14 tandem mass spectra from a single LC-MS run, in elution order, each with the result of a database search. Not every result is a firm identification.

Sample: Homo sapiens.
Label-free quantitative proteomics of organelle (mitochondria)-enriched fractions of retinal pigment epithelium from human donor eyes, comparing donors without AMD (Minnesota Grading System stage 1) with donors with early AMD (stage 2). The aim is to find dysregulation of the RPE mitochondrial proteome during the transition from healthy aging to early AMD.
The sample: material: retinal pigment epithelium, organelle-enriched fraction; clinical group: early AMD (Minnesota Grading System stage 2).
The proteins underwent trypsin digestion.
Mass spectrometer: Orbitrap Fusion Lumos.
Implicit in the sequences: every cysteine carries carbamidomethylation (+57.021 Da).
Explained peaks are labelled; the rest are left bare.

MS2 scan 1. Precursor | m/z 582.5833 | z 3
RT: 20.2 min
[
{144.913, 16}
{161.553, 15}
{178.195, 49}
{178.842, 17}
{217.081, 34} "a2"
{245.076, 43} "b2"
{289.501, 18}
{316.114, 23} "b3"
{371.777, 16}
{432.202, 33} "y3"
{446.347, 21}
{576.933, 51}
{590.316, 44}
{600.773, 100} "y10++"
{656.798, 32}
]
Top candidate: DEATEPGDQENKPCR
Confidence in the match: high
Alternatives: -
Calculated mass: 1744.7322 Da
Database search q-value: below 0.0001
Stretches of unproven order: D1-E2, T4-E5, P6-K12, P13-R15

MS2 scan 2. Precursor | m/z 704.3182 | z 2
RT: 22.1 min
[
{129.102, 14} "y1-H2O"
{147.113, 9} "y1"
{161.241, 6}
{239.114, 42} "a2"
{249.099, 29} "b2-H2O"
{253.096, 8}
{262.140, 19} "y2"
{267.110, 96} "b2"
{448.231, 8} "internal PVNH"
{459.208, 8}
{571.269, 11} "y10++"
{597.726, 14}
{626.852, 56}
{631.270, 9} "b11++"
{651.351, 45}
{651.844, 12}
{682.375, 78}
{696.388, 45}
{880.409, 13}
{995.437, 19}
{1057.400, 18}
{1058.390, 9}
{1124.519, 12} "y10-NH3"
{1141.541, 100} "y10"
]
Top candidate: HEPVNHSDMVDK
Confidence in the match: high
Alternatives: -
Calculated mass: 1406.6249 Da
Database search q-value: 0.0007
Stretches of unproven order: H1-E2, P3-V10

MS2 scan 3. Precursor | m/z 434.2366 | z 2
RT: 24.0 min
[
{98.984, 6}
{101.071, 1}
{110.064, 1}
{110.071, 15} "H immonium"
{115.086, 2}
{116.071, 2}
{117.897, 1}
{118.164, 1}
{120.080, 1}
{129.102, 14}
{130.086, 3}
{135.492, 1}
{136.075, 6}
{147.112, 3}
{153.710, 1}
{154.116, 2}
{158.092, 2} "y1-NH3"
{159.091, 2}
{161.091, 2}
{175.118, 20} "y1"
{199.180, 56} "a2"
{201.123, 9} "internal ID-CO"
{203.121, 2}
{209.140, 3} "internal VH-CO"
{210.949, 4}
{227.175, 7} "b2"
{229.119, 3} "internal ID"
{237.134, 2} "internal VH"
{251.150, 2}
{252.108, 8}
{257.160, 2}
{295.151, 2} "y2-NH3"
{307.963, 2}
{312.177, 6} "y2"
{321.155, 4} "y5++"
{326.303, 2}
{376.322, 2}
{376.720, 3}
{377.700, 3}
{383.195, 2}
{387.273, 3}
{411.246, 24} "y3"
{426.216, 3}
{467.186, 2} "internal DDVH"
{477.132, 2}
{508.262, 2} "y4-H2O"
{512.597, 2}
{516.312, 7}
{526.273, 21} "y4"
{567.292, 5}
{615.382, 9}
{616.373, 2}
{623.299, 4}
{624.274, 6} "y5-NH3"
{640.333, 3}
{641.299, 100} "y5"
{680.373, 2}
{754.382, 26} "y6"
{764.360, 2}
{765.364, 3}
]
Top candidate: LIDDVHR
Confidence in the match: very high
Alternatives: -
Calculated mass: 866.4610 Da
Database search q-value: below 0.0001
Stretches of unproven order: none

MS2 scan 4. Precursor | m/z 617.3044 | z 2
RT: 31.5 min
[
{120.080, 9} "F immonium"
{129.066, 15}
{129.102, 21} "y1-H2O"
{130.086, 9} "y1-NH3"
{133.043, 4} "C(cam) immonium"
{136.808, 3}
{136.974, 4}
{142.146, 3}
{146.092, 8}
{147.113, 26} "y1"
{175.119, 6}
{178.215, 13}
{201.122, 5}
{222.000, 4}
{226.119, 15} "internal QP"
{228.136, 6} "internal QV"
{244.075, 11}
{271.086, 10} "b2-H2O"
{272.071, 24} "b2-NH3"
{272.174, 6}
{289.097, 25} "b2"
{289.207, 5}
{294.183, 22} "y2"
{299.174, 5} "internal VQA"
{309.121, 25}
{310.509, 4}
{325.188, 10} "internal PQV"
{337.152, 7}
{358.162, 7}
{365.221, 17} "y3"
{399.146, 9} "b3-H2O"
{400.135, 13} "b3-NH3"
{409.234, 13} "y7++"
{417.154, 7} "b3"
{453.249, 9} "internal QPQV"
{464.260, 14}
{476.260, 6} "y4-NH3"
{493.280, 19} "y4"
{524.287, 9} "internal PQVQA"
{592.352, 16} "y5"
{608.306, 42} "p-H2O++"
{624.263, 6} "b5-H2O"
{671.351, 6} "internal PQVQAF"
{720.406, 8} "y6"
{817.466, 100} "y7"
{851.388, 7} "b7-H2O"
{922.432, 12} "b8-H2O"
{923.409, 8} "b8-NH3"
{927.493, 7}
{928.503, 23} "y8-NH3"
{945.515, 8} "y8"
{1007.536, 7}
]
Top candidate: QCQPQVQAFK
Confidence in the match: very high
Alternatives: -
Calculated mass: 1232.5972 Da
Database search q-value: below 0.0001
Stretches of unproven order: Q1-C2

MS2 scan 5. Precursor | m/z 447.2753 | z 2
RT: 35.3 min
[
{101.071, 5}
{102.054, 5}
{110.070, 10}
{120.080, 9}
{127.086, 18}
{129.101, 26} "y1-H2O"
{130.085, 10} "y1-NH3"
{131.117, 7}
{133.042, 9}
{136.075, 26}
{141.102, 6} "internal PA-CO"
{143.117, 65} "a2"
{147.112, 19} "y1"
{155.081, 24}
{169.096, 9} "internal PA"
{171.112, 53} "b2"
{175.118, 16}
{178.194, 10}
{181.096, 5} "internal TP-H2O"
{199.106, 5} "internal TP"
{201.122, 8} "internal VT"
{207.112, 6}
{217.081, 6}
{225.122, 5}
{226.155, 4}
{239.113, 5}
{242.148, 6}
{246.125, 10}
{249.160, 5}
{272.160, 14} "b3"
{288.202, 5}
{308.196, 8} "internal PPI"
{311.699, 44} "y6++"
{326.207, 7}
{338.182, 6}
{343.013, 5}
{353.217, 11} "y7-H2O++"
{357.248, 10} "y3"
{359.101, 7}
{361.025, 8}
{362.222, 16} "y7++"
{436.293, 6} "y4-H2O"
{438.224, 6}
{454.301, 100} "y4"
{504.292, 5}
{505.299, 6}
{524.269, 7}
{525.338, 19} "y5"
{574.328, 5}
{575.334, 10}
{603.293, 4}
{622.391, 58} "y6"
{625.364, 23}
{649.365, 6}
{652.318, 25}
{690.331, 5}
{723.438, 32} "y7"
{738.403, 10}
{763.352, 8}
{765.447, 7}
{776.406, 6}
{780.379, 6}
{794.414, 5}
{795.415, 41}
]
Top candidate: AVTPAPPIK
Confidence in the match: very high
Alternatives: -
Calculated mass: 892.5382 Da
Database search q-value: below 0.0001
Stretches of unproven order: A1-V2, P7-I8

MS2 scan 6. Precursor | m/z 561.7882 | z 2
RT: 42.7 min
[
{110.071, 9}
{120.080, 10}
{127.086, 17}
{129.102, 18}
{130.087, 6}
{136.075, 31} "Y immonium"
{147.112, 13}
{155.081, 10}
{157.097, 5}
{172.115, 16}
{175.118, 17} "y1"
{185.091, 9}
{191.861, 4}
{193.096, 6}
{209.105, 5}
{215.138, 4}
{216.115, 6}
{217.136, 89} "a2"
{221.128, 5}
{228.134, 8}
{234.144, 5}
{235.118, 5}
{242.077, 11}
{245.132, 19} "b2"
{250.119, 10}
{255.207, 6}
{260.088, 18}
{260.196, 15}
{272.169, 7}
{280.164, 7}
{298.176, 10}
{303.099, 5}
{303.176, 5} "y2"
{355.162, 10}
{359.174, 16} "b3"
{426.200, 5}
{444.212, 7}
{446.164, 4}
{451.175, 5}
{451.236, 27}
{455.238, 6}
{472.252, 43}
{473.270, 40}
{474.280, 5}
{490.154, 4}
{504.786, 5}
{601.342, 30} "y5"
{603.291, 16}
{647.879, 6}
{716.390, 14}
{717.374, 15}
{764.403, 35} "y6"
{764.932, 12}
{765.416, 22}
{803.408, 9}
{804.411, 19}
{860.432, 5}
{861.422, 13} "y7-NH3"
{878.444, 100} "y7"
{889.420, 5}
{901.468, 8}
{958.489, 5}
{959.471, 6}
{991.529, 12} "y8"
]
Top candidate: MLNYQGLQR
Confidence in the match: very high
Alternatives: -
Calculated mass: 1121.5652 Da
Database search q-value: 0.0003
Stretches of unproven order: Q5-L7

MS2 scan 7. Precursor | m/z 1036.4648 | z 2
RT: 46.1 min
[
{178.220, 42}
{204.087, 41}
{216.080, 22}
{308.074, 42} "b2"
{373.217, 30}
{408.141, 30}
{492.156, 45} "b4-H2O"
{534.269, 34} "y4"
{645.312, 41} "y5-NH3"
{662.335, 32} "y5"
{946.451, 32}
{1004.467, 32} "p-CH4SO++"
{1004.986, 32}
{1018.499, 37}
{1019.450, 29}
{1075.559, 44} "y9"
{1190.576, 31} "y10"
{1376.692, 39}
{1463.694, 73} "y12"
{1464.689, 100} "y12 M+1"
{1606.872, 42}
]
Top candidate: CM(ox)TTVSWDGDKLQCVQK
Confidence in the match: high
Alternatives: -
Calculated mass: 2070.9173 Da
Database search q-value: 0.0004
Stretches of unproven order: C1-M2, T3-V5, S6-W7, G9-L12, C14-K17

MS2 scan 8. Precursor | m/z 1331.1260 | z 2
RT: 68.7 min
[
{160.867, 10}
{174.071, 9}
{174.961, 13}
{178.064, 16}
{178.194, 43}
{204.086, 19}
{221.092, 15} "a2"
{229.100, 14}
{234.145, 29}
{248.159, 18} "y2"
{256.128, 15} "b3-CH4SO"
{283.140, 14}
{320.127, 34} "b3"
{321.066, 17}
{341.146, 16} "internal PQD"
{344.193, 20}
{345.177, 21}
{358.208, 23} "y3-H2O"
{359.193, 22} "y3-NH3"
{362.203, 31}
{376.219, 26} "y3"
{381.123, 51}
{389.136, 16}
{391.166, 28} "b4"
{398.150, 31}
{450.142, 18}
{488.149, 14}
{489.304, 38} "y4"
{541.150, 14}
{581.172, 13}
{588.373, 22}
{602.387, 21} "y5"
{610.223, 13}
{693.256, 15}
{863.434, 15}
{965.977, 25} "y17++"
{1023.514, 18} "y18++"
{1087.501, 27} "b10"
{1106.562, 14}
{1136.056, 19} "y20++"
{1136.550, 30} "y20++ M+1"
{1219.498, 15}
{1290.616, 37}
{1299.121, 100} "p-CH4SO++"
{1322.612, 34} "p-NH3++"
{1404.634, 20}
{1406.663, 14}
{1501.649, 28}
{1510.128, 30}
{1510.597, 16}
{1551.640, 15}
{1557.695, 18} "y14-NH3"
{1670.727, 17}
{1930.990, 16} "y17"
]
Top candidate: TM(ox)AAPQDSLRPGEEDEGMQLLQTK
Confidence in the match: high
Alternatives: -
Calculated mass: 2660.2422 Da
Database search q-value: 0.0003
Stretches of unproven order: T1-A3, P5-Q6, S8-R10, P11-Q19, T23-K24

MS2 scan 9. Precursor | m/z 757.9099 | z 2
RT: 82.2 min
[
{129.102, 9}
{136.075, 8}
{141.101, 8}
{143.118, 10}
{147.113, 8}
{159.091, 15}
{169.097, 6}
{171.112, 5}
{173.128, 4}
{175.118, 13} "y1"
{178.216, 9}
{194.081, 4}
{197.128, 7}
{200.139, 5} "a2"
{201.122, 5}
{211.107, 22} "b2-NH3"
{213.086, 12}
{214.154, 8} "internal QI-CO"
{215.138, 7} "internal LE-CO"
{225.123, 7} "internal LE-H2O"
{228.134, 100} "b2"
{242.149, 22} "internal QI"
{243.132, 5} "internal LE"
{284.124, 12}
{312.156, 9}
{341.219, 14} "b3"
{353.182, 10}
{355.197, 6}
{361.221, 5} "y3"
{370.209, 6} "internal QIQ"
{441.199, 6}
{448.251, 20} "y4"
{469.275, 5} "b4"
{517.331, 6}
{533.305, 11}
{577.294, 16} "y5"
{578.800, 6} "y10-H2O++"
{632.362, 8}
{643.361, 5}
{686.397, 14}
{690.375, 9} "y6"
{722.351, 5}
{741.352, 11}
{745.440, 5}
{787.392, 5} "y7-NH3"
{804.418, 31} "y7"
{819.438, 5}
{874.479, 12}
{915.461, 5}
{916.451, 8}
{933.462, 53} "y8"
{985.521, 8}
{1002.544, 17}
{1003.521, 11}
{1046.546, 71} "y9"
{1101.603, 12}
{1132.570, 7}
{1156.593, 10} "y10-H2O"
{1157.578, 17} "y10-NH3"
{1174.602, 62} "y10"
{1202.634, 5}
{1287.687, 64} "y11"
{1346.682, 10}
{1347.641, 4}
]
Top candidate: VQIQLENLESSVR
Confidence in the match: very high
Alternatives: -
Calculated mass: 1513.8100 Da
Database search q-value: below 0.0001
Stretches of unproven order: V1-Q2, S11-V12

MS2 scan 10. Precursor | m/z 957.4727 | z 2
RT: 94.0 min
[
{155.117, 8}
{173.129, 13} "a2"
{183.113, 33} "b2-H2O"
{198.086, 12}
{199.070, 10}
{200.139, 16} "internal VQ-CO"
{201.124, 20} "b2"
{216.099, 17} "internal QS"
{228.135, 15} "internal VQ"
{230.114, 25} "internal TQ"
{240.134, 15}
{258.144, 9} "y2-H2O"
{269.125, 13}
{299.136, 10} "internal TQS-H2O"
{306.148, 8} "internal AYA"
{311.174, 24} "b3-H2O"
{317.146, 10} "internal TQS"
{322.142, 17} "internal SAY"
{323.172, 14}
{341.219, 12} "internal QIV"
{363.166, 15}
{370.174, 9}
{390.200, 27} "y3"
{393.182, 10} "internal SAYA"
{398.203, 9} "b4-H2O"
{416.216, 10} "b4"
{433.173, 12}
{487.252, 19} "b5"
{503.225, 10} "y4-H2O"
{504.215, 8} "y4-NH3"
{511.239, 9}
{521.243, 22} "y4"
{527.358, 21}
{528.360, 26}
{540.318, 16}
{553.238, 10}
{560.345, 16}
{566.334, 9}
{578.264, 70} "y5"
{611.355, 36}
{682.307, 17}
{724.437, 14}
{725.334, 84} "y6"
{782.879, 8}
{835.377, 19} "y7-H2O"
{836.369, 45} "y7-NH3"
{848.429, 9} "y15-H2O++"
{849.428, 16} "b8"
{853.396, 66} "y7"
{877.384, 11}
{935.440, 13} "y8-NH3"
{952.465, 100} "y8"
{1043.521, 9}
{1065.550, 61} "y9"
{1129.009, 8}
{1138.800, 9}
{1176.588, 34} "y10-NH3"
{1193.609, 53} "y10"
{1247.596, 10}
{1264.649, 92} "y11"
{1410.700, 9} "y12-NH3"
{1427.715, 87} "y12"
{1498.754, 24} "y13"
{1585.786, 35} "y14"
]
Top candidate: VTQSAYAQIVQFGMNEK
Confidence in the match: very high
Alternatives: -
Calculated mass: 1912.9353 Da
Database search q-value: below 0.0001
Stretches of unproven order: V1-T2, N15-K17

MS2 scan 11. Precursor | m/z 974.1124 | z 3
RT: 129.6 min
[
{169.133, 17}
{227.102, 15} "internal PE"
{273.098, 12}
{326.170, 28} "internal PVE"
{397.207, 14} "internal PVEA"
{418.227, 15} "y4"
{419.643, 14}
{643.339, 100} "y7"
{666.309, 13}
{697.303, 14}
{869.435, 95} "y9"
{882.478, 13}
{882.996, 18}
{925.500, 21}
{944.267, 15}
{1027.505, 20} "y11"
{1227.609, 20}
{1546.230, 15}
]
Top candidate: WNSNDFIDAFASPVEAEGTPEPGAEAAK
Confidence in the match: low
Alternatives: -

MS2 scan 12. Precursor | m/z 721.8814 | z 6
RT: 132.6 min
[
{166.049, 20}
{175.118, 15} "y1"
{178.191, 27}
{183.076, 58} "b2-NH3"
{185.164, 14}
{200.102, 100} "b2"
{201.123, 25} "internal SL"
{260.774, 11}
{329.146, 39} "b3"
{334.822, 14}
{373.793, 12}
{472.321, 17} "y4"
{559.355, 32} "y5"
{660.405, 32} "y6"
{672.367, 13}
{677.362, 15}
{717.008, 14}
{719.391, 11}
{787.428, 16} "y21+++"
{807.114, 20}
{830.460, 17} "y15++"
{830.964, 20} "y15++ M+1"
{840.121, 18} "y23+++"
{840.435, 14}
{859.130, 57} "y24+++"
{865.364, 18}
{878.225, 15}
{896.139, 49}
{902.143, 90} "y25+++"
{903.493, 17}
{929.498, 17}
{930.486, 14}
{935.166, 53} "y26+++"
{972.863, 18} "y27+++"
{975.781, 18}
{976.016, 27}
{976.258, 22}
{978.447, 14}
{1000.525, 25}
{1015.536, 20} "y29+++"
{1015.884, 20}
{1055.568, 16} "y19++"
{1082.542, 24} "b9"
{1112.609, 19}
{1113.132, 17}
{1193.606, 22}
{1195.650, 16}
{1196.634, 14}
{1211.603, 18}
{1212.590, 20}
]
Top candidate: AQEVLEFHQSLGALVEGTGHLLEAHYARPEVVGQTSALLR
Confidence in the match: high
Alternatives: -
Calculated mass: 4325.2557 Da
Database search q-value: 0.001
Stretches of unproven order: A1-Q2, V4-Q9, S10-L11, G12-A13, T18-G19, H20-L21, L22-H25, Y26-Q34, A37-L39

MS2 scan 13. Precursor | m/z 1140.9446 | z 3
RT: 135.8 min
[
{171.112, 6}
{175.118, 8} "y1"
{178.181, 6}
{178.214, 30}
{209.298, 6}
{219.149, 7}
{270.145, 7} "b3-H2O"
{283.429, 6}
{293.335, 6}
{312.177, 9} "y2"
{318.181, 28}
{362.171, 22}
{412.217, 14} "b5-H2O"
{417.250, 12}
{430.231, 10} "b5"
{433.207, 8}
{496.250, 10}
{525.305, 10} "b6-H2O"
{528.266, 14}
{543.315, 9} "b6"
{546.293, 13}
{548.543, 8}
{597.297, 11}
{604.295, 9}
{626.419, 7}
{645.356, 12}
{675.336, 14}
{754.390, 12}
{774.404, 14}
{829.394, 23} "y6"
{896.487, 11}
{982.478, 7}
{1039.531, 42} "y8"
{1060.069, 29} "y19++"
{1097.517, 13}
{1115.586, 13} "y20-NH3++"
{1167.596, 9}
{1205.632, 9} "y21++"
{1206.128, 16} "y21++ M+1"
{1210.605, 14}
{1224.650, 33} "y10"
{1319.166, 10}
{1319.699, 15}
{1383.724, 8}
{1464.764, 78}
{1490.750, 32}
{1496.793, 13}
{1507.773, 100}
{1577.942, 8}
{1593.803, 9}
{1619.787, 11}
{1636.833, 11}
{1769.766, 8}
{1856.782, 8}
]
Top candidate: STVAALLQNLYQPTGGQLLLDGKPLPQYEHR
Confidence in the match: high
Alternatives: -
Calculated mass: 3419.8201 Da
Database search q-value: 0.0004
Stretches of unproven order: S1-A5, L7-L10, Y11-Q12, P13-D21, G22-K23, P24-L25, P26-E29

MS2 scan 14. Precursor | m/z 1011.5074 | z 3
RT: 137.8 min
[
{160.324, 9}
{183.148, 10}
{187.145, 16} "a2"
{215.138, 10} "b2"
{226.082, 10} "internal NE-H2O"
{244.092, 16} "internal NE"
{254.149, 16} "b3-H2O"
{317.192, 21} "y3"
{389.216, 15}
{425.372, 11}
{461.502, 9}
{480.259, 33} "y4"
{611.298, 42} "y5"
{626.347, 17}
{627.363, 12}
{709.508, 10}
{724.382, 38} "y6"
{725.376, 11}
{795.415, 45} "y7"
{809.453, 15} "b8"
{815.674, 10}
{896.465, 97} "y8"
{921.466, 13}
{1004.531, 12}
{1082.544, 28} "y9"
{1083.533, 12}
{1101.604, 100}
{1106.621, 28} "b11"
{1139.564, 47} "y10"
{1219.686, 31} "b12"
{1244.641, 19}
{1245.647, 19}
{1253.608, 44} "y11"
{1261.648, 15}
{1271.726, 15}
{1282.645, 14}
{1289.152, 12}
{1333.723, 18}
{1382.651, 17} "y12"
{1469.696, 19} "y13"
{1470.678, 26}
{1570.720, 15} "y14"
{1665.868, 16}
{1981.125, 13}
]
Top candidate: LTGILSHSPSLLNETSENGWTALMYAAR
Confidence in the match: very high
Alternatives: -
Calculated mass: 3031.5073 Da
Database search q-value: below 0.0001
Stretches of unproven order: L1-T2, G3-S8, P9-L11, N13-E14, A26-R28